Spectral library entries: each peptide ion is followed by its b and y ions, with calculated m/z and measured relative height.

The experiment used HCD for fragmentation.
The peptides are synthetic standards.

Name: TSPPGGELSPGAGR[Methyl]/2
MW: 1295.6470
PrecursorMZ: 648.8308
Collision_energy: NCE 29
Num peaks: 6
471.267 1 y5
506.265 5 y11++
554.791 100 y12++
558.299 1 y6
914.469 1 y10
1011.522 5 y11

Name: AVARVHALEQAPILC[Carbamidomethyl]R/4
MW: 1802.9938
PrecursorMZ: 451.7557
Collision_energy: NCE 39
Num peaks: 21
171.113 11 b2
175.119 59 y1
242.150 2 b3
317.693 70 b6++
329.689 11 y5++
335.150 25 y2
353.211 99 b7++
398.251 8 b4
409.753 37 b8++
448.234 100 y3
474.275 62 b9++
497.319 9 b5
538.304 39 b10++
561.318 55 y4
573.823 7 b11++
634.378 39 b6
658.370 77 y5
705.415 42 b7
729.408 3 y6
818.500 12 b8
947.542 23 b9

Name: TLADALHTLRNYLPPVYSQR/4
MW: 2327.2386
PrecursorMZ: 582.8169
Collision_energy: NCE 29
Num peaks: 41
175.119 5 y1
215.139 30 b2
277.140 3 y4++
286.176 2 b3
303.178 3 y2
375.201 12 y6++
390.210 18 y3
401.203 1 b4
423.727 100 y7++
457.246 10 b12+++
472.240 1 b5
480.269 1 y8++
494.940 12 b13+++
527.291 3 b14+++
546.812 2 b10++
553.273 67 y4
581.981 3 y14+++
585.324 3 b6
603.833 13 b11++
643.355 1 y16+++
652.341 19 y5
676.030 1 b18+++
681.697 3 y17+++
685.365 65 b12++
696.873 2 y11++
705.376 23 y18+++
722.383 3 b7
741.907 73 b13++
743.071 5 y19+++
749.394 70 y6
753.415 3 y12++
790.433 5 b14++
803.939 13 y13++
823.431 1 b8
846.447 70 y7
872.468 14 y14++
888.494 3 b16++
929.010 2 y15++
959.531 2 y8
964.529 2 y16++
1482.806 2 b13

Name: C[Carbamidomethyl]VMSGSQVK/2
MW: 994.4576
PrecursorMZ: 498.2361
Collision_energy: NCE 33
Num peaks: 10
147.113 5 y1
246.181 4 y2
260.106 38 b2
374.240 1 y3
391.147 5 b3
461.272 3 y4
518.293 12 y5
605.325 39 y6
736.366 100 y7
835.434 5 y8

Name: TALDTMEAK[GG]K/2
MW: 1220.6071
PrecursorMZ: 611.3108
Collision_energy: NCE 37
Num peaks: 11
147.113 31 y1
173.092 100 b2
286.176 5 b3
389.251 62 y2
401.203 6 b4
460.288 48 y3
589.330 38 y4
720.371 32 y5
821.419 42 y6
936.445 62 y7
1049.530 20 y8

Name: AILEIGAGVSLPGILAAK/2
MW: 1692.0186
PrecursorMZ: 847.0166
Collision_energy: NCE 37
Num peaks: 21
147.113 7 y1
185.128 72 b2
218.150 10 y2
289.187 19 y3
298.213 53 b3
402.271 30 y4
427.255 39 b4
515.355 5 y5
540.339 2 b5
572.377 4 y6
597.361 2 b6
668.398 1 b7
669.429 100 y7
725.419 2 b8
782.513 10 y8
869.545 18 y9
968.614 4 y10
1025.635 12 y11
1096.672 4 y12
1153.694 15 y13
1266.778 4 y14

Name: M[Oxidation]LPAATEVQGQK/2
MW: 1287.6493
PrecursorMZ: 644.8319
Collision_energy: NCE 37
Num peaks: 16
147.113 11 y1
261.127 34 b2
275.171 7 y2
332.193 40 y3
358.180 8 b3
429.217 3 b4
460.251 44 y4
500.254 2 b5
514.772 21 y10++
559.320 46 y5
688.362 21 y6
789.410 39 y7
860.447 59 y8
931.484 52 y9
1028.537 100 y10
1141.621 1 y11

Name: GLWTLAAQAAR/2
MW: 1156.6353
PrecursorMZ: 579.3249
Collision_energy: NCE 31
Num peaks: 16
171.113 6 b2
175.119 7 y1
246.156 5 y2
317.193 8 y3
350.709 1 y7++
357.192 10 b3
445.252 13 y4
458.240 10 b4
494.272 2 y9++
516.289 42 y5
571.324 2 b5
587.326 100 y6
642.361 3 b6
700.410 58 y7
801.458 71 y8
987.537 14 y9

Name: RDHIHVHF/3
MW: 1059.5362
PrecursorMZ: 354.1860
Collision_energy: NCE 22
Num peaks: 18
166.086 67 y1
205.101 17 b3++
261.643 6 b4++
270.140 20 y4++
272.135 21 b2
303.145 37 y2
326.682 28 y5++
330.172 35 b5++
379.706 20 b6++
395.211 16 y6++
402.214 20 y3
409.194 100 b3
448.236 63 b7++
522.278 21 b4
539.273 38 y4
652.357 7 y5
659.337 11 b5
758.406 46 b6

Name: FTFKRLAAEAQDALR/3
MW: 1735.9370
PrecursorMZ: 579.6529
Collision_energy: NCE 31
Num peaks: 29
175.119 15 y1
249.123 24 b2
288.203 3 y2
301.666 3 y5++
337.185 3 y6++
340.698 3 b5++
359.240 31 y3
397.240 2 b6++
432.758 7 b7++
468.277 7 b8++
474.267 31 y4
524.287 2 b4
532.798 14 b9++
568.317 15 b10++
602.326 27 y5
607.336 12 y11++
632.346 5 b11++
671.383 29 y12++
673.363 29 y6
689.859 12 b12++
725.378 3 b13++
744.918 100 y13++
795.442 39 y14++
864.509 2 b7
873.442 8 y8
935.546 2 b8
944.480 2 y9
1064.589 3 b9
1135.626 2 b10

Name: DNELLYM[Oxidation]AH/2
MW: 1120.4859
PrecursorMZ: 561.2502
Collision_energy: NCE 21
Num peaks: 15
156.077 6 y1
227.114 7 y2
230.077 40 b2
325.652 2 y5++
359.120 67 b3
374.149 17 y3
446.715 4 y7++
472.204 42 b4
503.737 2 y8++
537.213 100 y4
585.288 17 b5
650.297 93 y5
748.351 3 b6
763.381 48 y6
892.423 18 y7

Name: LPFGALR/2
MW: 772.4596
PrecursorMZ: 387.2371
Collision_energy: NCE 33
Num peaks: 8
175.119 28 y1
211.144 4 b2
288.203 6 y2
330.695 45 y6++
359.240 3 y3
416.262 57 y4
563.330 100 y5
660.383 30 y6

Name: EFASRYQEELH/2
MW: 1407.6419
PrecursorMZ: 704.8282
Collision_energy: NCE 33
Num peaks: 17
156.077 100 y1
269.161 19 y2
277.118 4 b2
398.203 3 y3
506.230 2 b8++
527.246 2 y4
566.773 3 y9++
591.289 3 b5
640.307 6 y10++
754.352 1 b6
818.368 1 y6
882.410 4 b7
1011.453 13 b8
1061.501 2 y8
1132.538 4 y9
1140.496 51 b9
1253.580 27 b10